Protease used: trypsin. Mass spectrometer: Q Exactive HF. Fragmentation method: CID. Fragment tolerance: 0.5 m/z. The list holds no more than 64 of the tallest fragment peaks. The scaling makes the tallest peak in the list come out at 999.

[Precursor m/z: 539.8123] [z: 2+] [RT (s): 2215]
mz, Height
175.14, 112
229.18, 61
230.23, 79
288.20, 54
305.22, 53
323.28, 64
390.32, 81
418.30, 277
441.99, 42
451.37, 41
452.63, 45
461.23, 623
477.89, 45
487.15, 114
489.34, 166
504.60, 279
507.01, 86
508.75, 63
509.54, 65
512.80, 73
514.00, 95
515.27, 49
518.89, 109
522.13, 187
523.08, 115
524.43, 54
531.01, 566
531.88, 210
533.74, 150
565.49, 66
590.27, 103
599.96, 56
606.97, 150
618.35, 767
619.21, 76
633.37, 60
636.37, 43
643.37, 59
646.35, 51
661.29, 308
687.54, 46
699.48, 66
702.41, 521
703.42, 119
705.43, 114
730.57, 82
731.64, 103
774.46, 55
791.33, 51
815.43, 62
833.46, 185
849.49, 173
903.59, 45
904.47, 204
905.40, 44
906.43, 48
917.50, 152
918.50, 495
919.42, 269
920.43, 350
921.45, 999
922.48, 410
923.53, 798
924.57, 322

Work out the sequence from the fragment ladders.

The precursor is at m/z 539.8123, its charge is 2+, and its neutral mass is 1077.610 Da.

y series read C-terminus first; origin at water plus a proton (19.018):
y1 175.14: +156.12 = R
y 461.23: +286.09 = residues left unassigned
y 590.27: +129.04 = E
y 661.29: +71.02 = A
What is left from the last y ion to MH+: 417.33 = L/I with the terminal +304.21

b series, read from the N-terminus, beginning at a proton (1.007):
b1 418.30: +417.29 = L/I with the terminal +304.21
b2 489.34: +71.04 = A
b3 618.35: +129.01 = E
b4 705.43: +87.08 = S
b5 833.46: +128.03 = Q
b6 904.47: +71.01 = A
Last b ion to whole peptide (MH+, less water): 156.14 = R

The peptide in the match is [TMTpro]-LAESQAR, at 1077.610 Da by calculation. Telling L from I takes more than these masses.

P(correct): 0.99
Ions assigned: y1 175.14, y2-NH3 229.18, a1 390.32, b1 418.30, y4 461.23, b2 489.34, p-H2O++ 531.01, y5 590.27, b3 618.35, b3 13C 619.21, y6-H2O 643.37, y6 661.29, b4 705.43, b5-H2O 815.43, b5 833.46, b6 904.47, b6 13C 905.40